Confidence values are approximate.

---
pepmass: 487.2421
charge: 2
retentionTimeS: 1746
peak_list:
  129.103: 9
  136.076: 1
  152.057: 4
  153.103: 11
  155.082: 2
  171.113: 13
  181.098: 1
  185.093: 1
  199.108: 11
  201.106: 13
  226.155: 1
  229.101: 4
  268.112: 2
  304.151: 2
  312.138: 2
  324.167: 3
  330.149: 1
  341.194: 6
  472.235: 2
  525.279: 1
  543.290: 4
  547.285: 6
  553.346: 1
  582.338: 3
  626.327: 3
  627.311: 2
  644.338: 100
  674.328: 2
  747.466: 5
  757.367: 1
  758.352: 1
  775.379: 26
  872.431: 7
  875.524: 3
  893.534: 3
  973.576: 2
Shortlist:
#1 TPMPSRPST (99%)
Modified residues: none
Theoretical neutral mass: 972.4699 Da
Precursor error: -0.2 ppm
Share of listed intensity explained: 79%
Cleavages seen: 5 of 8
Protein: Microtubule-associated protein 4 (MAP4, P27816)
Observed mass: 972.470 Da
Ions assigned:
171.113 a(2)
181.098 b(2)-H2O
185.093 int(PS)
199.108 b(2)
201.106 int(PM-CO)
229.101 int(PM)
304.151 y(3)
312.138 b(3)-H2O
330.149 b(3)
341.194 int(PSR)
472.235 int(MPSR)
525.279 int(PSRPS)
547.285 y(5)
626.327 y(6)-H2O
627.311 y(6)-NH3
644.338 y(6)
757.367 y(7)-H2O
758.352 y(7)-NH3
775.379 y(7)
872.431 y(8)

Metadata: The analysed material came from Homo sapiens. Sample conditions: material: lung tumor tissue; clinical group: non-small cell lung carcinoma; extract: MHC class I immunoprecipitation (W6/32), eluted peptides. Digestion: none; peptides measured without protease treatment. The mass spectrometer was orbitrap.